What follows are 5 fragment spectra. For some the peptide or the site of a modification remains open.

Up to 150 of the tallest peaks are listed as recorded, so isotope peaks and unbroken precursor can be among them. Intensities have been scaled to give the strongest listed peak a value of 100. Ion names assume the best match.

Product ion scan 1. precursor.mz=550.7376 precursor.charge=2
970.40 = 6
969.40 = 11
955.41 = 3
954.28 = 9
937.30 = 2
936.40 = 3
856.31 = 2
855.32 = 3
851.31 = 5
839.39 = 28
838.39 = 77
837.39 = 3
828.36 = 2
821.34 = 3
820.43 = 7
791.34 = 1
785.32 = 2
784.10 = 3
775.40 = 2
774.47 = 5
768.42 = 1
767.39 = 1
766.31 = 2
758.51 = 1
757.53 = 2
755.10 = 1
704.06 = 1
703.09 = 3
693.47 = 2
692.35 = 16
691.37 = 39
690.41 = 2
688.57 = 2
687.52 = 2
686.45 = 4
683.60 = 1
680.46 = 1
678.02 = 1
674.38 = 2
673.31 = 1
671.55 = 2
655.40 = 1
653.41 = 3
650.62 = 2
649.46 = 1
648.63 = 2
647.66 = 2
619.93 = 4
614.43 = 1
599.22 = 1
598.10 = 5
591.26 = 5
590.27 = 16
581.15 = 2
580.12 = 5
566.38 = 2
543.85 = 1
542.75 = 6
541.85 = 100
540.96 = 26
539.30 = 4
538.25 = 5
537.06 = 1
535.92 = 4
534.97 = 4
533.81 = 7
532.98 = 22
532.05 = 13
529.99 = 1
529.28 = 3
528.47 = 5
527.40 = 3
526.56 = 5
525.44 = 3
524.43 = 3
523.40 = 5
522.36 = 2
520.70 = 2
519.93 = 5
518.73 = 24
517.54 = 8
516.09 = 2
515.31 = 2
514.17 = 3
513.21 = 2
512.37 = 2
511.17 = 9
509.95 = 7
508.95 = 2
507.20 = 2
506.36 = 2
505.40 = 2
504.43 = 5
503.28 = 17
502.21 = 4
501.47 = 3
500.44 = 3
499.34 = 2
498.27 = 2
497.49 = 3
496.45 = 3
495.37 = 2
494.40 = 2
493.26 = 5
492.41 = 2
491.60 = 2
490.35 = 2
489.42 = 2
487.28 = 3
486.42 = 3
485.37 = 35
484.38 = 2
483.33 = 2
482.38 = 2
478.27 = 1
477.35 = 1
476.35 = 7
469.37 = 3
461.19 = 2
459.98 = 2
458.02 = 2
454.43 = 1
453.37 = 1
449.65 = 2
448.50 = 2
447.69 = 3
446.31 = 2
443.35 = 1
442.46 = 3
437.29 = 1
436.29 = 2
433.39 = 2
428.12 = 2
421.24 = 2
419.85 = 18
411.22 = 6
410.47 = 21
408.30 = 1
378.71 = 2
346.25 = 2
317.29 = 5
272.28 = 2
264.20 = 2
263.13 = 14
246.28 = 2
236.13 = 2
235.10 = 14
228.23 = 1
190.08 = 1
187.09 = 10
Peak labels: none
Peptide call: no reliable match

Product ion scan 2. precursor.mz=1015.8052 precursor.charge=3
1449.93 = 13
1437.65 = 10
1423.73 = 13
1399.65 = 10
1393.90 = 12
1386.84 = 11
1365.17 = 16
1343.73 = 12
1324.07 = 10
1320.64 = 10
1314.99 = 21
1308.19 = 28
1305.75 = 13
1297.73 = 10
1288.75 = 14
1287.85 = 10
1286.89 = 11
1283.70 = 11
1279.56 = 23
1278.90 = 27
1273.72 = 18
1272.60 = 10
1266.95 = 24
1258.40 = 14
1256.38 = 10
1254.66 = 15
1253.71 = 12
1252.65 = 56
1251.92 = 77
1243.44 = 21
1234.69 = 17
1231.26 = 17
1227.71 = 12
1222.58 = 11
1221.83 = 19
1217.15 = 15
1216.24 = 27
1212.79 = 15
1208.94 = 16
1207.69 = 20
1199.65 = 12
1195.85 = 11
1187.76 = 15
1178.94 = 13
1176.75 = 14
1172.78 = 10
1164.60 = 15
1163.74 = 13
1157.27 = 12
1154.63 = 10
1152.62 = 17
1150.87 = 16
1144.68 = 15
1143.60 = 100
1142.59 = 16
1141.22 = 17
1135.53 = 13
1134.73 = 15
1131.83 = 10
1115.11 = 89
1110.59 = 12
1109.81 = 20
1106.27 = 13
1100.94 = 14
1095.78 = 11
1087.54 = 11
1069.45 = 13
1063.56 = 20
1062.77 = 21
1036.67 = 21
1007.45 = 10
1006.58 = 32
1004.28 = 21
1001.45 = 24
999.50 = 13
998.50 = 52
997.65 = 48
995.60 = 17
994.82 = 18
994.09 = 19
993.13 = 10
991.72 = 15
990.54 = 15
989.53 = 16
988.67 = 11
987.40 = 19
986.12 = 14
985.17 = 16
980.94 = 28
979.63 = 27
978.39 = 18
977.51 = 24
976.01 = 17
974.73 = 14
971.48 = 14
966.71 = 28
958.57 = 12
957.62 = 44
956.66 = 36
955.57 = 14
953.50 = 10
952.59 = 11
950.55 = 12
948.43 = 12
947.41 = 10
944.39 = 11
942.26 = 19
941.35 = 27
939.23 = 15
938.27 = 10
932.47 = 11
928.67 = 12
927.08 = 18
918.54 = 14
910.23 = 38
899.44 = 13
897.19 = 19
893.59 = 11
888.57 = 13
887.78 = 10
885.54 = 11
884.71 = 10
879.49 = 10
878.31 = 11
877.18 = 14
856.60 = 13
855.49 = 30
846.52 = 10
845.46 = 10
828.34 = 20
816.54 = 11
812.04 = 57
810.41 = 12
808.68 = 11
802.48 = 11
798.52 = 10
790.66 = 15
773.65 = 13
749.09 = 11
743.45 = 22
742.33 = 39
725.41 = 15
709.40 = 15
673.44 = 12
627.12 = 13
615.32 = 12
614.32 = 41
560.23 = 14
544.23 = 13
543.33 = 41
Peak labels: none
Peptide call: no peptide assigned

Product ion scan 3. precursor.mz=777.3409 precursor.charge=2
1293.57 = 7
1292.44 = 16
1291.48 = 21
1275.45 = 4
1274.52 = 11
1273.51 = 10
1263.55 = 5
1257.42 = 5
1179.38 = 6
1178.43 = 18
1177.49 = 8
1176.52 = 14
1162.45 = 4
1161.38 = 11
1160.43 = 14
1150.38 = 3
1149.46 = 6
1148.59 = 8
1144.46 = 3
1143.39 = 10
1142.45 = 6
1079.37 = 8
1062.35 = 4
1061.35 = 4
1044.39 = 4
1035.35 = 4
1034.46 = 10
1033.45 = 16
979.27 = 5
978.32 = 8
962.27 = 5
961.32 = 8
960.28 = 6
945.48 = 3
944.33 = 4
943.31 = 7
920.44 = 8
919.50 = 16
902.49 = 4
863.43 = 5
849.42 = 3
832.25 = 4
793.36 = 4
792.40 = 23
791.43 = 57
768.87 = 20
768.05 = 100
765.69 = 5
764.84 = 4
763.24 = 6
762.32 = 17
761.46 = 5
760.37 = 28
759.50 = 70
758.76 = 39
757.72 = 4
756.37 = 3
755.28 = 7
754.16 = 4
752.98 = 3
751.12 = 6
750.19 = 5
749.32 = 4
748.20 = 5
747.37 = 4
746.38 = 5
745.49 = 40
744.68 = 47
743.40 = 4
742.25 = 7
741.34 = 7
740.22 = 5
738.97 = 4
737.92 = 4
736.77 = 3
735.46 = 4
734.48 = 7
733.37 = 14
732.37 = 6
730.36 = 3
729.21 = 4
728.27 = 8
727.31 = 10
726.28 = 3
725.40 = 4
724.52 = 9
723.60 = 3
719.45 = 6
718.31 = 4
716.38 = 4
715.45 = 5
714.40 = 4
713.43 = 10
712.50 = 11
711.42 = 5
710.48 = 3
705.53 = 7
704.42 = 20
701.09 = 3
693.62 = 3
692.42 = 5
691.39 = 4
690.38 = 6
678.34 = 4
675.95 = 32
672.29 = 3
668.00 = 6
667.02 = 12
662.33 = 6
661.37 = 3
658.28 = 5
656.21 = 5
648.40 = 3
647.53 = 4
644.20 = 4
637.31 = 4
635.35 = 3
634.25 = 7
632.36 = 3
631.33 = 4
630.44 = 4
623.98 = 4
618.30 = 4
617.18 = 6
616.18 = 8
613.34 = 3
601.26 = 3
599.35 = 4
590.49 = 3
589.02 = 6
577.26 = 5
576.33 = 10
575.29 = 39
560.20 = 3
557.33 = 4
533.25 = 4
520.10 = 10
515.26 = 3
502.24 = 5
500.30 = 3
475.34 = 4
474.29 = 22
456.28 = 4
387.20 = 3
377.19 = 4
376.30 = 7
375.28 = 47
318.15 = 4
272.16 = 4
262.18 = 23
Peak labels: none
Peptide call: unknown

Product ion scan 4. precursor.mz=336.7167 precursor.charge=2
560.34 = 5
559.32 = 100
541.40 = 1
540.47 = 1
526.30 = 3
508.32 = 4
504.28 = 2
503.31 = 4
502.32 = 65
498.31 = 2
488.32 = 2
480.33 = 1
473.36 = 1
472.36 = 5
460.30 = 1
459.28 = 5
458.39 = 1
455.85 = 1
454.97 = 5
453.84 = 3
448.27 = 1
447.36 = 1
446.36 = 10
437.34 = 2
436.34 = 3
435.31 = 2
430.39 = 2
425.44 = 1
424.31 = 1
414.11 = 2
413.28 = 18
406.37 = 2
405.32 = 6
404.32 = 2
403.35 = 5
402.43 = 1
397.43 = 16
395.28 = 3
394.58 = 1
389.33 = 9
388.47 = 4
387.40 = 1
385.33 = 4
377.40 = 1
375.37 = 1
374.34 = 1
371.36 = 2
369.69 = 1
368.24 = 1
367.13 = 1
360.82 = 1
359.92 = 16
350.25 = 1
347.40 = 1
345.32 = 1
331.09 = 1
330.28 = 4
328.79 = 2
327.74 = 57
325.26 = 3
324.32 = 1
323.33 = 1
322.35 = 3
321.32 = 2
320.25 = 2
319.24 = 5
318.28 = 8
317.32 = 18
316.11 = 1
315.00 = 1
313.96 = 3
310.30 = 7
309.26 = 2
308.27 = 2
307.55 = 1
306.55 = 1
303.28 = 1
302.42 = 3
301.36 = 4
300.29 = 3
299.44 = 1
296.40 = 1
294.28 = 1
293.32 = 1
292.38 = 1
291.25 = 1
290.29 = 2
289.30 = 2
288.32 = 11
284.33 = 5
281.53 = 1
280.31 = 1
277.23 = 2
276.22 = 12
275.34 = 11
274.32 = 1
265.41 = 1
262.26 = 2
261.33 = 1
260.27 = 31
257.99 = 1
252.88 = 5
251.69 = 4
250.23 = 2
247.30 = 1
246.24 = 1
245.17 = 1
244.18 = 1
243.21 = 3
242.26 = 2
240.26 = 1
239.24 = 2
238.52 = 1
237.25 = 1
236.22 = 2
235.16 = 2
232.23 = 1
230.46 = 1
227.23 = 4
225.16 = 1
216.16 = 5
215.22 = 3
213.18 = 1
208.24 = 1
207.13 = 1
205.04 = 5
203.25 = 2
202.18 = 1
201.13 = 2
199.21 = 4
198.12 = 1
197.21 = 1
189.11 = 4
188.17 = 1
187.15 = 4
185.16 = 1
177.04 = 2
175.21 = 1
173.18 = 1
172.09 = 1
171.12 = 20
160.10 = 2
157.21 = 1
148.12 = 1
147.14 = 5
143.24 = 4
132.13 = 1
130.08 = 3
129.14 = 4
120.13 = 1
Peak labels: none
Peptide call: unassigned

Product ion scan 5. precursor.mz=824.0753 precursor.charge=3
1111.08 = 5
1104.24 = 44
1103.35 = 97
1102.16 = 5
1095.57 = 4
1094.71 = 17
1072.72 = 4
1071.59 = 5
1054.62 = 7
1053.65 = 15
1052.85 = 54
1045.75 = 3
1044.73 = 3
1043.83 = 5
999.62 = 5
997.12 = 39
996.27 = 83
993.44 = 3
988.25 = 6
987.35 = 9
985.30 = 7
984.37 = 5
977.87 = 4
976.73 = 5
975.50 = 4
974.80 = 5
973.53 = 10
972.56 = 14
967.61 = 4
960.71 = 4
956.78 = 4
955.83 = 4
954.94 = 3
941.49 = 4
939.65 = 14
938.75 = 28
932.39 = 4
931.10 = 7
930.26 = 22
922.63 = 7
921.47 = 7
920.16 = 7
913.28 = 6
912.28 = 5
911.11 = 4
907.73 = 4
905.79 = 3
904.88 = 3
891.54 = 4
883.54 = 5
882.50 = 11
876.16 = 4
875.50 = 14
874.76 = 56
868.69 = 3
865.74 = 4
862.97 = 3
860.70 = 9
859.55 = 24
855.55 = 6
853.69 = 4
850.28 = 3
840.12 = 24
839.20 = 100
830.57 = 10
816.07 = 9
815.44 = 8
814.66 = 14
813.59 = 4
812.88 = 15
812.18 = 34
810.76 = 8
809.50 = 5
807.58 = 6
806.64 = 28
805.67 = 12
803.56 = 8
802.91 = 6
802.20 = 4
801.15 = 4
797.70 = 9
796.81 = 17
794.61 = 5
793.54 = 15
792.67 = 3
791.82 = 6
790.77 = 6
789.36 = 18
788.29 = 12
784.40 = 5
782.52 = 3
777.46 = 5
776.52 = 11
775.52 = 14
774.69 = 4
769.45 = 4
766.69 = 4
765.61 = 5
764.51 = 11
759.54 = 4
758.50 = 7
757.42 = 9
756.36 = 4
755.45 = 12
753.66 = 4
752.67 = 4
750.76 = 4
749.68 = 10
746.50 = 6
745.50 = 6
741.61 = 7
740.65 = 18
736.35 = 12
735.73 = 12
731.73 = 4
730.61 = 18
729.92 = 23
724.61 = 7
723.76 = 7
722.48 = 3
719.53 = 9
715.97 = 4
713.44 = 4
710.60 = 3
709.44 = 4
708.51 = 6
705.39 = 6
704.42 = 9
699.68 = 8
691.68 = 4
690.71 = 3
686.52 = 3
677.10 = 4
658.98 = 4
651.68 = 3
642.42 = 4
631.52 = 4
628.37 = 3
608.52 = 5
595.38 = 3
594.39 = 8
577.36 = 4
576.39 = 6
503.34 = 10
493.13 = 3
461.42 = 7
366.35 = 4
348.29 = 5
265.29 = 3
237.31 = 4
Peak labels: none
Peptide call: unidentified

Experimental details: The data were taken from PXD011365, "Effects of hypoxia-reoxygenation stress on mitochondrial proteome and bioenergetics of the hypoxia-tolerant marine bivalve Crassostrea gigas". Sample origin: Magallana gigas. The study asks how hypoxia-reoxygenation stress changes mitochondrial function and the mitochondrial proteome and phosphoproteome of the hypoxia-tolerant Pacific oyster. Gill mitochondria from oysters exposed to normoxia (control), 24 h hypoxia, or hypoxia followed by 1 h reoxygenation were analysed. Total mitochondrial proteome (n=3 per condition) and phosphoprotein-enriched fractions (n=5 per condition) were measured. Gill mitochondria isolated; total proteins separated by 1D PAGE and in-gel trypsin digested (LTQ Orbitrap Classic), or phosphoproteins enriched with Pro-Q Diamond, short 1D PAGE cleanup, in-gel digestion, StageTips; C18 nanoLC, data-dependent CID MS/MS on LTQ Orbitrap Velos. Protease: trypsin. MS2 resolution: low (0.5 m/z tolerance).